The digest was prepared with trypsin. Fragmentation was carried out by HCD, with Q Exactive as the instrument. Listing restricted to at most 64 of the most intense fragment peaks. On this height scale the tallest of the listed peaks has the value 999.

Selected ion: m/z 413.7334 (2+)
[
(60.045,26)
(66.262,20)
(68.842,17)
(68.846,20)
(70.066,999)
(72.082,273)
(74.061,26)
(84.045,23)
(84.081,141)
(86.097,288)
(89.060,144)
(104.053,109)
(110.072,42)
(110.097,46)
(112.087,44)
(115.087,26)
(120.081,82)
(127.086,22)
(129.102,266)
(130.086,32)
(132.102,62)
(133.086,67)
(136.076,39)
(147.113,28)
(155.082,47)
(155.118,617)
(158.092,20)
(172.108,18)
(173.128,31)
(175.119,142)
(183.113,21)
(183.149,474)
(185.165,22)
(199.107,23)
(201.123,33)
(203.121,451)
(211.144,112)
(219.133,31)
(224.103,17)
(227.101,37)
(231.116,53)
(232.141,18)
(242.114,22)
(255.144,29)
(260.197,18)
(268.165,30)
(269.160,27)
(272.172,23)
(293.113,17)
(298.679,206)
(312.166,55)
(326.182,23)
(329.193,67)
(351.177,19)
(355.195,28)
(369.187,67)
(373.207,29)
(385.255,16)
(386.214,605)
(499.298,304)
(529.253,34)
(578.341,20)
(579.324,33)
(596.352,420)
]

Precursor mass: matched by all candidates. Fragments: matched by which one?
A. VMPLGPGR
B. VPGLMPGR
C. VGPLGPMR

A, peptide VMPLGPGR. b and y ions matched: 8 for A, 3 for B and 1 for C.

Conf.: very strong
Explained peaks: 70.07 imm(P), 386.21 y4, 183.15 internal-PL-CO, 203.12 a2, 596.35 y6, 499.30 y5, 86.10 imm(L/I), 72.08 imm(V), 298.68 y6^2, 175.12 y1, 211.14 internal-PL, 104.05 imm(M), 329.19 y3, 369.19 y4-NH3, 312.17 y3-NH3, 231.12 b2, 155.08 internal-GP, 112.09 imm(R-NH3), 579.32 y6-NH3, 268.17 internal-PLG, 127.09 internal-GP-CO, 158.09 y1-NH3, 232.14 y2